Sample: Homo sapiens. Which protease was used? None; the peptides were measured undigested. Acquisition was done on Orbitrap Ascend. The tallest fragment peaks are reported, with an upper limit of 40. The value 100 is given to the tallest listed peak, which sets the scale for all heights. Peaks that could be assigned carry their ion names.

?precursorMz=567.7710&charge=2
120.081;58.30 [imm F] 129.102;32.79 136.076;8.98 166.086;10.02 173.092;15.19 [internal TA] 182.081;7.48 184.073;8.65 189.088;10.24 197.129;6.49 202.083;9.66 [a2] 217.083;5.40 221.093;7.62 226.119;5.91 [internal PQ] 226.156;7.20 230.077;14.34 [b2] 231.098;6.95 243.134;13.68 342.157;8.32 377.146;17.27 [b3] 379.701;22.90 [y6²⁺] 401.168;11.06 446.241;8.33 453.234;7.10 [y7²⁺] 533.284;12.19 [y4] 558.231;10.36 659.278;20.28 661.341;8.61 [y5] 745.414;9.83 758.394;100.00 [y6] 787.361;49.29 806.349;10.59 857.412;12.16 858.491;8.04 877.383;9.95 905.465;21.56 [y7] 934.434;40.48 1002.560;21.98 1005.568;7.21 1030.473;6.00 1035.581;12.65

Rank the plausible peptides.
NDFPQTARW
Confidence: high, 99%
Runners-up: nothing close
Another precursor seems to contribute: EEAFTSEHW (2+), giving y2 342.157, y4 558.231, y5 659.278, y6 806.349, y7 877.383